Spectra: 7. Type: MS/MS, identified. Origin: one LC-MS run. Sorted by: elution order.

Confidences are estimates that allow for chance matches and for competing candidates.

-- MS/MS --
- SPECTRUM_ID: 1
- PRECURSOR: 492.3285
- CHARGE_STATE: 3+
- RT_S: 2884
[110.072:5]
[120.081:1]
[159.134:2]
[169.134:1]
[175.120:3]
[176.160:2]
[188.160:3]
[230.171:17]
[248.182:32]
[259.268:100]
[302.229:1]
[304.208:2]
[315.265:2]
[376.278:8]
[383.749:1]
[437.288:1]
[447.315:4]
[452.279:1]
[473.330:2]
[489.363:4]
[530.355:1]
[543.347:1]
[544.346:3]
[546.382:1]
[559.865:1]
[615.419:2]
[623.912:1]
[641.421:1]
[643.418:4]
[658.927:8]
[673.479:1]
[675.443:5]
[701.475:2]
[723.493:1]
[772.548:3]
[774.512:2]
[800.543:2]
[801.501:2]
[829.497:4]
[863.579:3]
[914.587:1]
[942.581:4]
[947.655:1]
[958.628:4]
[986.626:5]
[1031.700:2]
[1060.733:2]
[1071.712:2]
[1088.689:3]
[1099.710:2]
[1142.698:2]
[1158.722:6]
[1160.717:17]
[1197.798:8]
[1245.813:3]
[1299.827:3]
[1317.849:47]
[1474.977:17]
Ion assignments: tag ion 230.17; precursor 1474.98; y1 376.28; b5 986.63; y3 675.44; a5 958.63; y2 489.36; a4 772.55; b4 800.54; b3 701.48; b6 1099.71; a6 1071.71; y4 774.51; a3 673.48
Call: (tmt)-GGK(tmt)VWIK(tmt) 90%

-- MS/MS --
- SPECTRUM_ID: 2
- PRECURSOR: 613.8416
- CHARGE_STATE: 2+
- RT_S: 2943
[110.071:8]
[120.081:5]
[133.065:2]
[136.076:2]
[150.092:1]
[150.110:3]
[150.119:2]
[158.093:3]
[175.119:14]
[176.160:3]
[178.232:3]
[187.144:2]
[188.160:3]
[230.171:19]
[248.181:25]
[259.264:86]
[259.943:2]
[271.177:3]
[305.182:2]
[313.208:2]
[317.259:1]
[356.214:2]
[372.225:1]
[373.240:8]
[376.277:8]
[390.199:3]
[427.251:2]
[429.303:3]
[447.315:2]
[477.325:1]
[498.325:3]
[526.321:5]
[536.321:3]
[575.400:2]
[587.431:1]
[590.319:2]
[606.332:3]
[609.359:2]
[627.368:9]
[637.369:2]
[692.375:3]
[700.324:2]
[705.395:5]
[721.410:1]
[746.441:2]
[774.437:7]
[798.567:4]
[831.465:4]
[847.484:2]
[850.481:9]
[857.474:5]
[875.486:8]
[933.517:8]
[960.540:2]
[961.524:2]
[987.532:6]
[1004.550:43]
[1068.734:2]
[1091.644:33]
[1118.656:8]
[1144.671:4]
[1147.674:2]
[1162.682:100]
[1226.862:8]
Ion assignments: tag ion 230.17; y1 175.12; b4-CH4SO 627.37; y7 850.48; b6-CH4SO 875.49; b5-CH4SO 774.44; b3-CH4SO 526.32; immonium F 120.08; y1-NH3 158.09; y2-NH3 271.18; y4 536.32; b2-CH4SO 427.25; b3 590.32; y5 637.37; y3-NH3 372.23
Call: (tmt)-M(ox)NVTFTLR 90%

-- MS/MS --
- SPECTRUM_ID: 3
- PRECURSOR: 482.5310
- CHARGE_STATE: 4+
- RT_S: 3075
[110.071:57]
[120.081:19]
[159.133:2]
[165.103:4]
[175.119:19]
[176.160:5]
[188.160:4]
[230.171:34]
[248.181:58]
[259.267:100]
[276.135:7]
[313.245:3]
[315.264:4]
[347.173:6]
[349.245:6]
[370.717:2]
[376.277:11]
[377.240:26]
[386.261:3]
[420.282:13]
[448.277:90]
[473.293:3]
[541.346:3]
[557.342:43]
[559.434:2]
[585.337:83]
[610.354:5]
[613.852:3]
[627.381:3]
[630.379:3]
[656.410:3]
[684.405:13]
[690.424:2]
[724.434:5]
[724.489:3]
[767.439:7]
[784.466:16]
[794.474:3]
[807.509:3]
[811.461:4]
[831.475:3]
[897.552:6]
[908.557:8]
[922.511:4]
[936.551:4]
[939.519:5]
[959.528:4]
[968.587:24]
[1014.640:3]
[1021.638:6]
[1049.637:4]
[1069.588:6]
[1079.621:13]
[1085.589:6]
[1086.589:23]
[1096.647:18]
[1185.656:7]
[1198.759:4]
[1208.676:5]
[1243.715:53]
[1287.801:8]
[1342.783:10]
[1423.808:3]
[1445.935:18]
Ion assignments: b2 448.28; b3 585.34; immonium H 110.07; y8 1243.72; a3 557.34; tag ion 230.17; b1 377.24; y6 968.59; y1 175.12; immonium F 120.08; y7 1096.65; y4 784.47; b4 684.41; y7-NH3 1079.62; a2 420.28; y9 1342.78; internal FQ 276.14; y4-NH3 767.44; a1 349.25; internal FQA 347.17; y5 897.55; internal HK(tmt)D 610.35; b6 959.53; a4 656.41; b5 831.48; internal K(tmt)D 473.29; y8-NH3^2 613.85; y3-NH3 630.38; y10^4 370.72
Call: (tmt)-FAHVFQAIHK(tmt)DR 99%

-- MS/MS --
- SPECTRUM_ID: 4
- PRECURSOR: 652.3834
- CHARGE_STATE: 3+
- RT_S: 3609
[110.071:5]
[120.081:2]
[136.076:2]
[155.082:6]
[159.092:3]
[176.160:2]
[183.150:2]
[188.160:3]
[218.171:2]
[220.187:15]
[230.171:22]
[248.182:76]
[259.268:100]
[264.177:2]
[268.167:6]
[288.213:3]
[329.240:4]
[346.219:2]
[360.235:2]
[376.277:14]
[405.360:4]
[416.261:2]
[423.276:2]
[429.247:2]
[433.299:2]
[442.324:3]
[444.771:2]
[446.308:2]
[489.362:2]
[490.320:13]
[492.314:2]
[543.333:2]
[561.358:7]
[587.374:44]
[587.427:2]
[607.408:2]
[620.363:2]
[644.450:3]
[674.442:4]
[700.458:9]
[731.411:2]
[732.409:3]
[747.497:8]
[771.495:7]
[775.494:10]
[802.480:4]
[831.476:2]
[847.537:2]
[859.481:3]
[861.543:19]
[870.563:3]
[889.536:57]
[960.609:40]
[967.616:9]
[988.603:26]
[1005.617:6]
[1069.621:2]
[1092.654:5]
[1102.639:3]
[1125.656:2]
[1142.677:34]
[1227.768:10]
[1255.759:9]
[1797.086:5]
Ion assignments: tag ion 230.17; y1 376.28; y3 490.32; y4 561.36; y6 771.50; y5 674.44; immonium W 159.09; y2 433.30; b6-CH4SO 847.54
Call: (tmt)-RIPPM(ox)AWSPLAGGK(tmt) 90%

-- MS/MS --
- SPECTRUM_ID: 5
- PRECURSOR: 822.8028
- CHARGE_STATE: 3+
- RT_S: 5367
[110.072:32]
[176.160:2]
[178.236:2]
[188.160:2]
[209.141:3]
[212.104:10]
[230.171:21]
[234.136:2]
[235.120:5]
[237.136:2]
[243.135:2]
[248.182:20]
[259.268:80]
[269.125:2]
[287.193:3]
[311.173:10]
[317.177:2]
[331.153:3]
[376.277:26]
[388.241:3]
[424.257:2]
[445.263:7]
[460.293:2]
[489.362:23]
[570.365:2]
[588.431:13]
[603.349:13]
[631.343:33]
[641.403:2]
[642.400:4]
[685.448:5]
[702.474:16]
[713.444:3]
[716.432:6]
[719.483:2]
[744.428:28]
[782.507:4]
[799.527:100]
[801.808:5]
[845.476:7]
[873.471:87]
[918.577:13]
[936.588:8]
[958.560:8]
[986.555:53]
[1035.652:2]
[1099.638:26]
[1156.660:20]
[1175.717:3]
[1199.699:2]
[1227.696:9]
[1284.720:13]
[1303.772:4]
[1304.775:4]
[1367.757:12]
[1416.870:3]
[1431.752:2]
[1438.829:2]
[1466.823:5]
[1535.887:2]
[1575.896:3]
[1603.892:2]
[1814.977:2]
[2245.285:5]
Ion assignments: y5 799.53; b6 873.47; b7 986.56; b4 631.34; immonium H 110.07; b5 744.43; y1 376.28; b8 1099.64; y2 489.36; tag ion 230.17; b9 1156.66; y4 702.47; a4 603.35; b11 1284.72; y3 588.43; b12-CH4SO 1367.76; internal PNV 311.17; internal PN 212.10; b10 1227.70; y6 936.59; a7 958.56; b3 445.26; a6 845.48; a5 716.43; b13-CH4SO 1466.82; y4-NH3 685.45; internal HP 235.12; y11-CH4SO iso1 1304.78; y5-NH3 782.51; y11-CH4SO 1303.77; b2 388.24; b1 287.19; y9-CH4SO 1175.72; internal VH-CO 209.14; internal IE 243.14; b14-CH4SO 1603.89; b12 1431.75; internal VH 237.14; y7 1035.65; a10 1199.70; internal PNVL 424.26; b16-CH4SO 1814.98
Call: (tmt)-GTGWIEILGAGM(ox)VHPNVLK(tmt) 99%

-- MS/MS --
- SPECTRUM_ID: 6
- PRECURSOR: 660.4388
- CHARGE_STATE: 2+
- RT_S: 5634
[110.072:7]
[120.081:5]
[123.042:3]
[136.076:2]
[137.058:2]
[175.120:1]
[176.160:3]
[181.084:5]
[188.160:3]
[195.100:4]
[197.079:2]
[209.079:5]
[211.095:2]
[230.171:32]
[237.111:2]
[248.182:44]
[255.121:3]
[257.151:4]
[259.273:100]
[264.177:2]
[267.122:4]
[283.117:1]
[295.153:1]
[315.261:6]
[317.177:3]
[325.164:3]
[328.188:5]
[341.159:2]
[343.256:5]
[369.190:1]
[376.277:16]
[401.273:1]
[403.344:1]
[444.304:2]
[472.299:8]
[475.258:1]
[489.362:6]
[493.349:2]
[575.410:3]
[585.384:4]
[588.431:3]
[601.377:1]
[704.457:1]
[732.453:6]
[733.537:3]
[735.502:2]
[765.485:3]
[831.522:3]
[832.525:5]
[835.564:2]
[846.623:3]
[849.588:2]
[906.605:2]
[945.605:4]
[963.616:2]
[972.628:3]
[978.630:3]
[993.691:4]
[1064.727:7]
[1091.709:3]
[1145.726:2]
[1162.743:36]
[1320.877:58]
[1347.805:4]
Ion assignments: tag ion 230.17; y1 376.28; b2 472.30; b4 732.45; y2 489.36; a1 315.26; b1 343.26; immonium F 120.08; b3 585.38; y3 588.43; b5 831.52; y4 735.50; a2 444.30; a4 704.46
Call: (tmt)-LELFVLK(tmt) 85%

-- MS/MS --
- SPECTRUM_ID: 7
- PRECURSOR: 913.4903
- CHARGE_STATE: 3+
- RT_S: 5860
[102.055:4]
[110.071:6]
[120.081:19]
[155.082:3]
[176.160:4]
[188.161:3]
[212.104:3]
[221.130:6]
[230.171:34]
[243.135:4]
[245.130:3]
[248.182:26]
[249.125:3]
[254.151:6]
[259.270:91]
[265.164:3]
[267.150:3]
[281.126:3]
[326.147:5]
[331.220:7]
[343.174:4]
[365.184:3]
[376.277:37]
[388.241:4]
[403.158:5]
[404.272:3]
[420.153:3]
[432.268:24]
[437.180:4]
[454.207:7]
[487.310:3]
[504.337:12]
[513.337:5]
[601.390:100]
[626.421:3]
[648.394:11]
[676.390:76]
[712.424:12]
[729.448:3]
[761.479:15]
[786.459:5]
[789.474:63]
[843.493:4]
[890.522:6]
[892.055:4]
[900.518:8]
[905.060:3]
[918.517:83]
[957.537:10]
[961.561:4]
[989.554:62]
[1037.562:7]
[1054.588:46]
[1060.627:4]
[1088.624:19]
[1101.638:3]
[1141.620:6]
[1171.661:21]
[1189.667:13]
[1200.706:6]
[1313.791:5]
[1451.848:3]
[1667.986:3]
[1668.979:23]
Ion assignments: y3 601.39; b6 918.52; b4 676.39; b5 789.47; b7 989.55; y8 1054.59; y1 376.28; tag ion 230.17; b2 432.27; b9-H2O 1171.66; immonium F 120.08; b8 1088.62; a5 761.48; b9 1189.67; y4-NH3 712.42; y2 504.34; a4 648.39; y7 957.54; y6 900.52; internal PGGNQ 454.21; y8-NH3 1037.56; b1 331.22; internal TF-CO 221.13; y9 1141.62; a6 890.52; internal PGGN 326.15; y5 843.49; internal IE 243.14; immonium E 102.06; a7 961.56; a8 1060.63; y4 729.45; y2-NH3 487.31; a2 404.27; internal PF 245.13; internal PGG 212.10; internal PG 155.08; internal TF 249.13
Call: (tmt)-TTPFIEAVTFFNSPGGNQPQK(tmt) 99%

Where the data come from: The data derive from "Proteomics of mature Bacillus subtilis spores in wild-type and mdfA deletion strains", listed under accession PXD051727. Sample from Bacillus subtilis PY79. Experimental condition: strain: PY79; material: mature spores; extract: high pH reversed-phase peptide fraction; fraction: 8. Protease: trypsin. MS used: Orbitrap Fusion.